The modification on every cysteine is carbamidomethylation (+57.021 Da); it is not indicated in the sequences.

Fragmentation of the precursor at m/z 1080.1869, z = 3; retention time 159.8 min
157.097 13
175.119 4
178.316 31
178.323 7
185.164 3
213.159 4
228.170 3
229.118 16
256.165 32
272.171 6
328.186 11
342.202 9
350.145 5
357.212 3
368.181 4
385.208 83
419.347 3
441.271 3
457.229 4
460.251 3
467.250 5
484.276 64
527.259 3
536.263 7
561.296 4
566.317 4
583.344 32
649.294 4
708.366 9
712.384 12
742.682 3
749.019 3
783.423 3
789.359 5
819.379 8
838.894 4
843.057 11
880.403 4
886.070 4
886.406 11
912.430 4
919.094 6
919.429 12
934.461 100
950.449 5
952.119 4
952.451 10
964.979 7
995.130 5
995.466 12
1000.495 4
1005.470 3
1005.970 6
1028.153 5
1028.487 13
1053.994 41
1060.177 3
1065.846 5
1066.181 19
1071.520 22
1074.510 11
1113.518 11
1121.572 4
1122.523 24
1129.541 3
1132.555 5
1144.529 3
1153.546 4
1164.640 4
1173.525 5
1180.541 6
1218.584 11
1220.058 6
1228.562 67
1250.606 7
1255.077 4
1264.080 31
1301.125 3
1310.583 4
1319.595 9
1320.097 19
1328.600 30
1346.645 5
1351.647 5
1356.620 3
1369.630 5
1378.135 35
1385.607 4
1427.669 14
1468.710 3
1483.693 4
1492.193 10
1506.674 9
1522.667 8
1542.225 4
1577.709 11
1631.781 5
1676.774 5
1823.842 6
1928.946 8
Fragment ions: 175.119 [y1 +R], 272.171 [y2 +P], 460.251 [y4 +ST], 561.296 [y5 +T], 708.366 [y6 +F], 934.461 [y8 +PE], 1071.520 [y9 +H], 536.263 [y9++], 1218.584 [y10 +F], 1346.645 [y11 +Q], 1506.674 [y12 +C], 1577.709 [y13 +A], 789.359 [y13++], 1676.774 [y14 +V], 838.894 [y14++], 1823.842 [y15 +F], 912.430 [y15++], 1005.470 [y16++ +W], 1053.994 [y17++ +P], 1122.523 [y18++ +H], 1228.562 [y20++ +PD], 1264.080 [y21++ +A], 1328.600 [y22++ +E], 1378.135 [y23++ +V], 1427.669 [y24++ +V], 952.119 [y24+++], 1492.193 [y25++ +E], 995.130 [y25+++], 1028.153 [y26+++ +V], 157.097 [b1 +(carb)-L], 256.165 [b2 +V], 385.208 [b3 +E], 484.276 [b4 +V], 583.344 [b5 +V], 712.384 [b6 +E], 783.423 [b7 +A], 1132.555 [b10 +PDH], 527.259 [y9-H2O++], 1113.518 [y18-H2O++], 1220.058 [y20-NH3++], 1255.077 [y21-H2O++], 1319.595 [y22-H2O++], 1320.097 [y22-NH3++], 1369.630 [y23-NH3++], 1144.529 [b19-NH3++], 228.170 [a2], 357.212 [a3], 1074.510 [precursor-NH3+++], 229.118 [int VE], 328.186 [int VEV], 350.145 [int PDH], 457.229 [int EVVE], 952.451 [y24+++ 13C], 995.466 [y25+++ 13C], 1005.970 [y16++ 13C], 1028.487 [y26+++ 13C]
Peptide call: (carb)-LVEVVEAPDHPWFVACQFHPEFTSTPR [90%]
PTMs: carbamylation on the N-terminus
Molecular formula: C149H212N38O42S
Intensity explained: 77%
Bonds covered: 23 of 26
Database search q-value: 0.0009
Residues whose order the peaks leave open: P8-D9, P20-E21, S24-T25

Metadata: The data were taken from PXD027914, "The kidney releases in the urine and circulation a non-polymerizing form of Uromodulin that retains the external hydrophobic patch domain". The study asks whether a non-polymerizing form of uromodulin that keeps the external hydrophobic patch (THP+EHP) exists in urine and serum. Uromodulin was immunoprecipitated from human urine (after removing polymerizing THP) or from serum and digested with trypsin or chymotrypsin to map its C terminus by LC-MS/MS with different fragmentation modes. Protease: trypsin. Fragmentation by HCD.